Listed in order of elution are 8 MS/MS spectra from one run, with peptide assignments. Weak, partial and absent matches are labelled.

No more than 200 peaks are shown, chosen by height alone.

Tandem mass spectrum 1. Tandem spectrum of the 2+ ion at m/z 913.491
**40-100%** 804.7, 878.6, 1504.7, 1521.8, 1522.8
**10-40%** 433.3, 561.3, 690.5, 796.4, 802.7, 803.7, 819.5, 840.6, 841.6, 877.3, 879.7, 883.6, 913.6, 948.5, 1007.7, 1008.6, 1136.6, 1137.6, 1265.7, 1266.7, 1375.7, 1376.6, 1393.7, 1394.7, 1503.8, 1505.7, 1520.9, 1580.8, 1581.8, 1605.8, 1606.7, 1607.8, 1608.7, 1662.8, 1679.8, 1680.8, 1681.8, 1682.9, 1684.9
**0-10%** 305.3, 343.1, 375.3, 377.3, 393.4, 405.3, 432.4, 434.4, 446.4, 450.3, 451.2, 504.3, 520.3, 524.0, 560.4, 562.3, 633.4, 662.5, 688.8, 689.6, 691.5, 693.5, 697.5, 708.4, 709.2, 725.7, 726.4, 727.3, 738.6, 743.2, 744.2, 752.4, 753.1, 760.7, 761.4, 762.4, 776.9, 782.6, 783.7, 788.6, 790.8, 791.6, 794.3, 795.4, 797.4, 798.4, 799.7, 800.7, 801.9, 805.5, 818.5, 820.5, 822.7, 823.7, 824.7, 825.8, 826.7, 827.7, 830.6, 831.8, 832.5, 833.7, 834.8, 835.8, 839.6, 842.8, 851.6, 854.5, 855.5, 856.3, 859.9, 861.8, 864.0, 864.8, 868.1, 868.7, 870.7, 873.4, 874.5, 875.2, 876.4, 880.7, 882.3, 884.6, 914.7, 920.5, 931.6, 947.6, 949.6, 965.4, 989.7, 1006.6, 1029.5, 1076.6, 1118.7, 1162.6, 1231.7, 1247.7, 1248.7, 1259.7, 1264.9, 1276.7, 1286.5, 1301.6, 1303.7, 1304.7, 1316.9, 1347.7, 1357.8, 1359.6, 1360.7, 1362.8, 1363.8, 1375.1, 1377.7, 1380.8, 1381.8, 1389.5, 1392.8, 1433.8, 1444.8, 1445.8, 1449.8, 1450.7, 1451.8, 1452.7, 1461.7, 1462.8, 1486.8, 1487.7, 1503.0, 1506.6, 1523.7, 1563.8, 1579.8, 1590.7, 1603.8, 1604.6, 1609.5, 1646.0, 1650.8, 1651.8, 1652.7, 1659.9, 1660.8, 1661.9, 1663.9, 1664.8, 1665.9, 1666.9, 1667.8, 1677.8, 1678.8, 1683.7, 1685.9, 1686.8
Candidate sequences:
1. (itraq8)-QQEEEK(itraq8)AEAR: 99%
Chemical formula: C62[13C]14H128N22[15N]2O27
Annotation: 375.3 (y3); 405.3 (a1); 433.3 (b1); 434.4 (b1 M+1); 446.4 (y4); 561.3 (b2); 562.3 (b2 M+1); 662.5 (a3); 690.5 (b3); 691.5 (b3 M+1); 819.5 (b4); 820.5 (b4 M+1); 878.6 (y5); 879.7 (y5 M+1); 948.5 (b5); 949.6 (b5 M+1); 989.7 (y6-H2O); 1007.7 (y6); 1008.6 (y6 M+1); 1118.7 (y7-H2O); 1136.6 (y7); 1137.6 (y7 M+1); 1247.7 (y8-H2O); 1265.7 (y8); 1266.7 (y8 M+1); 1362.8 (b6-H2O); 1375.7 (y9-H2O); 1380.8 (b6); 1381.8 (b6 M+1); 1393.7 (y9); 1394.7 (y9 M+1); 1580.8 (b8); 1581.8 (b8 M+1)

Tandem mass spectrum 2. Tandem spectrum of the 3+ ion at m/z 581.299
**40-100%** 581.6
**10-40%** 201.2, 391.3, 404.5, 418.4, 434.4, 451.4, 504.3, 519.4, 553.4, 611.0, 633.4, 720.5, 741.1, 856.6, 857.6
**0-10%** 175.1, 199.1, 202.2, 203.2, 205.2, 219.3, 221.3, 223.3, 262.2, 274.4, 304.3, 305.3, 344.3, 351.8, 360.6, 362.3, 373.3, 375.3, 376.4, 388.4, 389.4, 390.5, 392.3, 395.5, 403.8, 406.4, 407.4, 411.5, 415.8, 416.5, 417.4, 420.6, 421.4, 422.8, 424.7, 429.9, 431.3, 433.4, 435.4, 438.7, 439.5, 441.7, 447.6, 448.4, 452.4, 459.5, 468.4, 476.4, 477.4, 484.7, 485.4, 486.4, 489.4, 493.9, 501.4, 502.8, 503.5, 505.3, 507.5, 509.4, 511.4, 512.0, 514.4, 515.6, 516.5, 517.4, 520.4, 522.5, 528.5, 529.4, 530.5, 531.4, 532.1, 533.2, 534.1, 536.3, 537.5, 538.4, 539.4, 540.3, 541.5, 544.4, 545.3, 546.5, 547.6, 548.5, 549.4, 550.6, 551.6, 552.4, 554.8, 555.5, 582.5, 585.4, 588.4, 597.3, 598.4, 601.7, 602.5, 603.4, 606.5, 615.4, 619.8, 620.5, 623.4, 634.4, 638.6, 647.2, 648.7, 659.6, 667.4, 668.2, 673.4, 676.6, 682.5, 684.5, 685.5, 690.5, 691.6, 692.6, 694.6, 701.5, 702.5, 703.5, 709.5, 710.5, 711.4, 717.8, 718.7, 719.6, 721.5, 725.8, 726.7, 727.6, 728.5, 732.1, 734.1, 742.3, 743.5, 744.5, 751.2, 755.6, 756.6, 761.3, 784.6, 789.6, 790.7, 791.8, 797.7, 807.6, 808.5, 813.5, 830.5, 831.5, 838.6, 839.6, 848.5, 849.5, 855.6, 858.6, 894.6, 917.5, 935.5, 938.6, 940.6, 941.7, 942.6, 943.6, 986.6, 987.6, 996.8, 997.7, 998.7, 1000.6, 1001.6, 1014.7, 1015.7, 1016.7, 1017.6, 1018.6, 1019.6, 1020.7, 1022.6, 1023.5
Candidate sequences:
1. (itraq8)-TLSNSSQSELESR: 99%
Chemical formula: C63[13C]7H120N21[15N]O29
Annotation: 175.1 (y1); 262.2 (y2); 391.3 (y3); 392.3 (y3 M+1); 404.5 (b5++); 406.4 (b1); 407.4 (b1 M+1); 424.7 (y7++); 468.4 (y8++); 504.3 (y4); 505.3 (y4 M+1); 519.4 (b2); 520.4 (b2 M+1); 555.5 (b8++); 606.5 (b3); 611.0 (b9-H2O++); 633.4 (y5); 634.4 (y5 M+1); 676.6 (b10++); 702.5 (b4-H2O); 703.5 (b4-H2O M+1); 720.5 (y6 or b4); 741.1 (b11++); 784.6 (b12++); 807.6 (b5); 808.5 (b5 M+1); 848.5 (y7); 849.5 (y7 M+1); 894.6 (b6); 935.5 (y8)

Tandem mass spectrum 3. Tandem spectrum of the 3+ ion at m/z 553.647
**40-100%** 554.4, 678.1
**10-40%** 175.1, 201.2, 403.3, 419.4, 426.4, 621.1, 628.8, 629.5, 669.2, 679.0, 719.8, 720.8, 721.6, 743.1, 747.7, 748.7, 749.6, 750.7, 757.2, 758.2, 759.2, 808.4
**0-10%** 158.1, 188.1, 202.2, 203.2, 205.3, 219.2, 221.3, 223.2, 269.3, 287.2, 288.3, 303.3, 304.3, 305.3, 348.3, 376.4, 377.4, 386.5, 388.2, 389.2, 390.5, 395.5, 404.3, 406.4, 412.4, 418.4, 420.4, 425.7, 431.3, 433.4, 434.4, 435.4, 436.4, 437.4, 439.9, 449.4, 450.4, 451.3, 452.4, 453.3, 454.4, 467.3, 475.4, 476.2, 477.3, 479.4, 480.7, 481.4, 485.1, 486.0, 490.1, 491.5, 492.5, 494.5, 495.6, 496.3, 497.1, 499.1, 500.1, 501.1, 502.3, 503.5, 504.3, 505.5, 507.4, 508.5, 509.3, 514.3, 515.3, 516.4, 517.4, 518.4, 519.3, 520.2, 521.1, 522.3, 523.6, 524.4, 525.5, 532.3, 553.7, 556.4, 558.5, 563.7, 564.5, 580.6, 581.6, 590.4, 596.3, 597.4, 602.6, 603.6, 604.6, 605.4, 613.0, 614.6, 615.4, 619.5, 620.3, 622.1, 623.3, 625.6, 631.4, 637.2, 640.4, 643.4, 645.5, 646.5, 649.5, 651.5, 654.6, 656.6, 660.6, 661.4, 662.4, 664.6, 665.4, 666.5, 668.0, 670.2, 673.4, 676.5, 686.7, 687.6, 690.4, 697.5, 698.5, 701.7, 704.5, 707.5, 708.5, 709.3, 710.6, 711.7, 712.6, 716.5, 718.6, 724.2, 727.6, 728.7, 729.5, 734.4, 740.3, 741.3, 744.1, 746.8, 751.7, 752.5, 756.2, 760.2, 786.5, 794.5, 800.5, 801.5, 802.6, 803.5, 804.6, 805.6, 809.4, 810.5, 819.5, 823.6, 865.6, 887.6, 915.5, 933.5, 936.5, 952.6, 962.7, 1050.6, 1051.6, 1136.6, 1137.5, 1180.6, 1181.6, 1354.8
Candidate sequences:
1. (itraq8)-NK(itraq8)FEEVER: 99%
Chemical formula: C59[13C]14H119N19[15N]2O22
Annotation: 175.1 (y1); 304.3 (y2); 403.3 (y3); 419.4 (b1); 420.4 (b1 M+1); 426.4 (b2++); 500.1 (b3++); 514.3 (y4-H2O); 515.3 (y4-H2O M+1); 532.3 (y4); 564.5 (b4++); 621.1 (y7++); 628.8 (b5++); 661.4 (y5); 662.4 (y5 M+1); 678.1 (b6++); 743.1 (b7++); 808.4 (y6); 809.4 (y6 M+1)

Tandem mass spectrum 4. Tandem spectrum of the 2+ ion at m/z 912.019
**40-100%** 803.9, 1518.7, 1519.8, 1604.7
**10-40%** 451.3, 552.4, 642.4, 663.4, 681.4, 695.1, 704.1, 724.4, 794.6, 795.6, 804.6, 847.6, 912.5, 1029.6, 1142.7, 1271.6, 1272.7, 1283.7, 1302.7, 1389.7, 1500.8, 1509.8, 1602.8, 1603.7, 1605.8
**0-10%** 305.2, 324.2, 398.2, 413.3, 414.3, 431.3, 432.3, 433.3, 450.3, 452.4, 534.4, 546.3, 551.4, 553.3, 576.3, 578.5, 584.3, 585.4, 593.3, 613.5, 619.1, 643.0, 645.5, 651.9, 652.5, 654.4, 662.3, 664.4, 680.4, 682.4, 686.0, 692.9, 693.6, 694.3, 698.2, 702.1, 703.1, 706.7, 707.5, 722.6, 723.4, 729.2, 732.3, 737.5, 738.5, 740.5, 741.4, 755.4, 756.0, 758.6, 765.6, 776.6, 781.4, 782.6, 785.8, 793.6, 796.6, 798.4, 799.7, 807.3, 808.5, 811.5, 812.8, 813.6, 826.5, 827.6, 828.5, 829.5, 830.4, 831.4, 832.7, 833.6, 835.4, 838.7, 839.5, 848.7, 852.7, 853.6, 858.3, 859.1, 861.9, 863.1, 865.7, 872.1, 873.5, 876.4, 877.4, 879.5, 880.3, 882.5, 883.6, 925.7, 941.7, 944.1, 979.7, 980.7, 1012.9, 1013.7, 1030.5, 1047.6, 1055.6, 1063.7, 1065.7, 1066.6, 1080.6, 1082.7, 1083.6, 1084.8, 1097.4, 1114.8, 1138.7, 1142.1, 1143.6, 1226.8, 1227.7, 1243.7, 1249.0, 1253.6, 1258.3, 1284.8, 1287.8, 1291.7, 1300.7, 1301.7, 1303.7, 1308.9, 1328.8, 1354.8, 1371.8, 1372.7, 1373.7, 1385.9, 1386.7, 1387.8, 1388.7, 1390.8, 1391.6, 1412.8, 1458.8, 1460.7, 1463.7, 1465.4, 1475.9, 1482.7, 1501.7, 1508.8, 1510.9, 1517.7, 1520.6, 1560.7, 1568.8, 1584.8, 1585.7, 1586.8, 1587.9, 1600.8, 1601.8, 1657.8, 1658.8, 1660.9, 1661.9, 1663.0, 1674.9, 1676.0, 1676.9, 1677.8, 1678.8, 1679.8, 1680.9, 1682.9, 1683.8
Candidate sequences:
1. (ac)-SSPPEGK(itraq8)LETK(itraq8): 99%
Chemical formula: C66[13C]14H135N19[15N]2O26
Annotation: 451.3 (y1); 452.4 (y1 M+1); 534.4 (y2-H2O); 552.4 (y2); 553.3 (y2 M+1); 642.4 (y6++); 663.4 (y3-H2O); 681.4 (y3); 682.4 (y3 M+1); 794.6 (y4); 795.6 (y4 M+1); 803.9 (y9++); 847.6 (y10++); 1029.6 (b7); 1030.5 (b7 M+1); 1142.7 (b8); 1143.6 (b8 M+1); 1271.6 (b9); 1272.7 (b9 M+1); 1283.7 (y6); 1284.8 (y6 M+1); 1372.7 (b10); 1373.7 (b10 M+1); 1412.8 (y7); 1509.8 (y8); 1510.9 (y8 M+1)

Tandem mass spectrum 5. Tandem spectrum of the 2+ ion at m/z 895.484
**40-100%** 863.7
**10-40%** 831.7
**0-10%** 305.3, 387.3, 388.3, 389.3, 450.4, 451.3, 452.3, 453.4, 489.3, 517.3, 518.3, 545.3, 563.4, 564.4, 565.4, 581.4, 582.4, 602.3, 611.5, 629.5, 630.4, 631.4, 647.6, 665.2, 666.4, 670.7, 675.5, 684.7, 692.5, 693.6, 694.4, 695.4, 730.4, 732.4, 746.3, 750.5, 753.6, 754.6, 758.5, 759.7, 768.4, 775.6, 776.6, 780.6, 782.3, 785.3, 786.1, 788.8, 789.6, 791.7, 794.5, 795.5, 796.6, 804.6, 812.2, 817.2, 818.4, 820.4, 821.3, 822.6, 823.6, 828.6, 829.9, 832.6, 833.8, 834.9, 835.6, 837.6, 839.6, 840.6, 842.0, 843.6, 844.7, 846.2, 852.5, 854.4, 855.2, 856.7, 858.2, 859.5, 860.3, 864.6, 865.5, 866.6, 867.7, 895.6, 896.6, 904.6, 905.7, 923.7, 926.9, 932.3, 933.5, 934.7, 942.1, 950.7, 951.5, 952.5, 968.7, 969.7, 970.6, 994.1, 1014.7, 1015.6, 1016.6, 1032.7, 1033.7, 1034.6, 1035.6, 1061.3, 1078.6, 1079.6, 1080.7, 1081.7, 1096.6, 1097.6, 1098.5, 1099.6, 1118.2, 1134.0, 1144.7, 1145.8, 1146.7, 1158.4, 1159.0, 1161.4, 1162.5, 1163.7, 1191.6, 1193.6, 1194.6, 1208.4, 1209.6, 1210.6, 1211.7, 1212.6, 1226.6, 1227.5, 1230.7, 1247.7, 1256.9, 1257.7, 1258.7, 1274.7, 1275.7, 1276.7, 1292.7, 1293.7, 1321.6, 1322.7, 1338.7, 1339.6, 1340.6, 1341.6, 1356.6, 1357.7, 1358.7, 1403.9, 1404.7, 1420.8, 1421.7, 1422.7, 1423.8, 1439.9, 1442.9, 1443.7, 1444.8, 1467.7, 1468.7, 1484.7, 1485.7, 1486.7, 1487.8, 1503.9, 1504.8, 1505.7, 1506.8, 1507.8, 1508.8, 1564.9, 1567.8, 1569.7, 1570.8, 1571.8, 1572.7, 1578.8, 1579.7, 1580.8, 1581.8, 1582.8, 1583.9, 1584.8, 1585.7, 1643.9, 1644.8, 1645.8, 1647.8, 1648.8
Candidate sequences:
1. (itraq8)-M(ox)EIQEM(ox)QLK(itraq8): 55%
2. (itraq8)-M(ox)ELQEM(ox)QLK(itraq8): 35%
Annotation, taking the likeliest candidate: 451.3 (y1); 452.3 (b1); 453.4 (b1 M+1); 581.4 (b2); 582.4 (b2 M+1); 694.4 (b3); 695.4 (b3 M+1); 839.6 (y4); 840.6 (y4 M+1); 968.7 (y5); 969.7 (y5 M+1); 1096.6 (y6); 1097.6 (y6 M+1); 1338.7 (y8); 1339.6 (b8); 1340.6 (b8 M+1)

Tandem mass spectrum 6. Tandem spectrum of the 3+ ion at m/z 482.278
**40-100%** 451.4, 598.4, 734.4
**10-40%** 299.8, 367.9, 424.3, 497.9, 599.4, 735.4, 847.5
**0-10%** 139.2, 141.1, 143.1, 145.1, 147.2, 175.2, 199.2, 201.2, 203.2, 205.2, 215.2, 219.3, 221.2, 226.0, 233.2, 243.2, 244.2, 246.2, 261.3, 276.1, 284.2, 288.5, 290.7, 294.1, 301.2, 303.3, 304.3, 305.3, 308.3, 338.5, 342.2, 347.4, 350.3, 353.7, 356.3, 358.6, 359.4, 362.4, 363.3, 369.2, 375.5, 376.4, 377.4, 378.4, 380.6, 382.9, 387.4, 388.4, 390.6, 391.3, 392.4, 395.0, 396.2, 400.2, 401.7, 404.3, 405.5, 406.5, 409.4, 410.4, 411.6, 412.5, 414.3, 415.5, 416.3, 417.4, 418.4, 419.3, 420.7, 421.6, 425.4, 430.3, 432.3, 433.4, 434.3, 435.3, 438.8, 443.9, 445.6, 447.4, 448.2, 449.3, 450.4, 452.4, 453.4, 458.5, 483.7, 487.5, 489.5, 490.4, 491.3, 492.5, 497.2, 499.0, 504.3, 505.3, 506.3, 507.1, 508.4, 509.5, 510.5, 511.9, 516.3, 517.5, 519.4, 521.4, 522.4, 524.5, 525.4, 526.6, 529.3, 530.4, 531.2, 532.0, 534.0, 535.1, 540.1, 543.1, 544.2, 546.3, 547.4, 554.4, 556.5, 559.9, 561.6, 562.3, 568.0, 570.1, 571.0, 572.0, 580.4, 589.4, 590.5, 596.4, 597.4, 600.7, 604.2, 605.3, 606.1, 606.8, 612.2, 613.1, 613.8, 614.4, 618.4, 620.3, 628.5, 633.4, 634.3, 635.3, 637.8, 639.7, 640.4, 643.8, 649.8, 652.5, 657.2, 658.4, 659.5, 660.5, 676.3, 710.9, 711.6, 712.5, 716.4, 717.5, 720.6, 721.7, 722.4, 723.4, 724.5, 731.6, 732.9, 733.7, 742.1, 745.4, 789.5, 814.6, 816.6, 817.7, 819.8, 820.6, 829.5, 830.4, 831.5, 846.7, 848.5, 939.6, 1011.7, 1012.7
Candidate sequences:
1. (itraq8)-EGNELFK(itraq8): 99%
Chemical formula: C51[13C]14H105N15[15N]2O19
Annotation: 299.8 (y2++); 356.3 (y3++); 367.9 (b4++); 415.5 (b5-H2O++); 424.3 (b5++); 434.3 (b1); 435.3 (b1 M+1); 451.4 (y1); 452.4 (y1 M+1); 598.4 (y2); 599.4 (y2 M+1); 605.3 (b3); 606.1 (b3 M+1); 711.6 (y3); 712.5 (y3 M+1); 734.4 (b4); 735.4 (b4 M+1); 847.5 (b5); 848.5 (b5 M+1)

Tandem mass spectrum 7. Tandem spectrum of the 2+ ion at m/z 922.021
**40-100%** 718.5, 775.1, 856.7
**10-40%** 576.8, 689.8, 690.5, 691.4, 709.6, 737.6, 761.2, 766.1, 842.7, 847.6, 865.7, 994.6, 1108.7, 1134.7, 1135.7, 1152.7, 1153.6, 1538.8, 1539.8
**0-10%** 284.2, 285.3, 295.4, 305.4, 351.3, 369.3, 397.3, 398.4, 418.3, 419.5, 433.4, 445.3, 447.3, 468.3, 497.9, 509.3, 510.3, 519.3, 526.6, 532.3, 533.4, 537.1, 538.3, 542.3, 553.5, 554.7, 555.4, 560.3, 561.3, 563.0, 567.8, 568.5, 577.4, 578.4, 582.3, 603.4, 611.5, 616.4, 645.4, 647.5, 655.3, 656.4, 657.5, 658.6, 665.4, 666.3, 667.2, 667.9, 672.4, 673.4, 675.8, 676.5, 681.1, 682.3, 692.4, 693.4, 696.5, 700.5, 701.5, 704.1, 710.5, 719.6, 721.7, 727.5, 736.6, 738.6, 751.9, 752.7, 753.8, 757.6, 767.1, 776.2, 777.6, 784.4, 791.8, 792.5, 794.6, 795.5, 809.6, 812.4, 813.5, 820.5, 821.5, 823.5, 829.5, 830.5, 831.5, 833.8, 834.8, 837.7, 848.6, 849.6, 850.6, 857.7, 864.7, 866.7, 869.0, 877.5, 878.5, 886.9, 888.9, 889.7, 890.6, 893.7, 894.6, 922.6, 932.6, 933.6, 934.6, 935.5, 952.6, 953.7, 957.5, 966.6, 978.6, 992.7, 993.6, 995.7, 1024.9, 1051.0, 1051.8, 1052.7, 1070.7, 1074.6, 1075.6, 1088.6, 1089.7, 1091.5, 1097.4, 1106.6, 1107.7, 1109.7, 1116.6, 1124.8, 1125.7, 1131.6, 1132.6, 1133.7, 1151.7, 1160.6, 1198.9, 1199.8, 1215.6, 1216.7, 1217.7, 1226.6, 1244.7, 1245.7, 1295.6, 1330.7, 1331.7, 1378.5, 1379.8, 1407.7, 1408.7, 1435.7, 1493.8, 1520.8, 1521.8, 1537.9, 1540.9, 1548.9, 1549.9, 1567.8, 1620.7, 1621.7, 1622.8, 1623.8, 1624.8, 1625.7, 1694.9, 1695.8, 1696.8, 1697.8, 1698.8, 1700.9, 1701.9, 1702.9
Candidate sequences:
1. (itraq8)-K(itraq8)QEGTPEGLYL: 99%
Chemical formula: C69[13C]14H135N19[15N]2O25
Annotation: 576.8 (b5++); 673.4 (y6-H2O); 689.8 (b7++); 691.4 (y6); 692.4 (y6 M+1); 709.6 (a1); 718.5 (b8++); 737.6 (b1); 738.6 (b1 M+1); 766.1 (b9-H2O++); 775.1 (b9++); 792.5 (y7); 847.6 (b2-H2O); 856.7 (b10++); 865.7 (b2); 866.7 (b2 M+1); 994.6 (b3); 995.7 (b3 M+1); 1051.8 (b4); 1052.7 (b4 M+1); 1088.6 (y10-H2O); 1089.7 (y10-H2O M+1); 1106.6 (y10); 1124.8 (a5); 1134.7 (b5-H2O); 1152.7 (b5); 1153.6 (b5 M+1)

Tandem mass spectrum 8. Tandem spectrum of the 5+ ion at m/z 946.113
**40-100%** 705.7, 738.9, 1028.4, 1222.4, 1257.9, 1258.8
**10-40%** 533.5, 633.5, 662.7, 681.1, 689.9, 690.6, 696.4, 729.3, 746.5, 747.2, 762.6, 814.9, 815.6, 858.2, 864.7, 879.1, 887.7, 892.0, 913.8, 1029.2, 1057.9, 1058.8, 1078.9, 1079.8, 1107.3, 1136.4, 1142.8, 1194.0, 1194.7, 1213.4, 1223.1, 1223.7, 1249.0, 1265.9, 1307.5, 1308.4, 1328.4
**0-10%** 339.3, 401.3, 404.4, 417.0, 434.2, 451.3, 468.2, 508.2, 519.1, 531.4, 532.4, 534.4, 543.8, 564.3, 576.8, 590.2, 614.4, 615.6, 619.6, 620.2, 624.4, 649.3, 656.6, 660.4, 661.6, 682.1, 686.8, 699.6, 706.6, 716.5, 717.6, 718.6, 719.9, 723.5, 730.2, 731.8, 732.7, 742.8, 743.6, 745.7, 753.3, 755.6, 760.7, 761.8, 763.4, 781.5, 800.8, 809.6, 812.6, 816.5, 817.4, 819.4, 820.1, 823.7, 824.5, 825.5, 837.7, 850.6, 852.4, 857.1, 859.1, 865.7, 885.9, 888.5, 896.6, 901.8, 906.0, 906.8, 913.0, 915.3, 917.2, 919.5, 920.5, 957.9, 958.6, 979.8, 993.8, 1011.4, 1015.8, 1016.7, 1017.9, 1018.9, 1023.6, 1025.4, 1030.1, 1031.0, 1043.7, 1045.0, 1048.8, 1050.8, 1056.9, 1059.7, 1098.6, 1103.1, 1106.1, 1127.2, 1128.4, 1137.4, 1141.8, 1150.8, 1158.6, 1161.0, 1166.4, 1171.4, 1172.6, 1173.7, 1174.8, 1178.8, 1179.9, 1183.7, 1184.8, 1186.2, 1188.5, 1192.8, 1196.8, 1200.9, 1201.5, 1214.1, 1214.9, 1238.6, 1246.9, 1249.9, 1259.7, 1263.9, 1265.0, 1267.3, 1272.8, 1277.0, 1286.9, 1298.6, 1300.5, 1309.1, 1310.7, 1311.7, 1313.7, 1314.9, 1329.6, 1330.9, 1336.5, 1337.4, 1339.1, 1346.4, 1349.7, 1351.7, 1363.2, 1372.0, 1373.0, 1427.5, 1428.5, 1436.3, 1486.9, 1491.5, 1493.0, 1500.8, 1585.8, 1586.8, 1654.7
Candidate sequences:
1. (itraq8)-SLRVPAHISLLHVEQEVAGDDTPALQSVLESDTIREDLLR: 99%
Chemical formula: C198[13C]7H341N58[15N]O68
Annotation: 401.3 (y3); 533.5 (b7++); 633.5 (b9++ or a3); 689.9 (b10++); 746.5 (b11++); 760.7 (b4); 864.7 (b13++); 887.7 (y15++); 1028.4 (y18++ or b26+++); 1057.9 (b16++); 1078.9 (y19++); 1107.3 (b17++); 1136.4 (y20++); 1142.8 (b18++); 1178.8 (b8); 1179.9 (b8 M+1); 1194.0 (y21++ or b31-H2O+++); 1222.4 (y22++); 1257.9 (y23++); 1265.9 (b9); 1307.5 (y24++)

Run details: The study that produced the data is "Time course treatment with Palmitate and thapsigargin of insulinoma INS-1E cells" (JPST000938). The material is from Rattus rattus. Sample conditions: material: INS-1E insulinoma cells; strain: INS-1E. enzyme=trypsin. Tandem mass spectra were obtained on LTQ Orbitrap Velos by means of CID fragmentation. Fragments were measured at unit resolution, so match them within 0.5 m/z.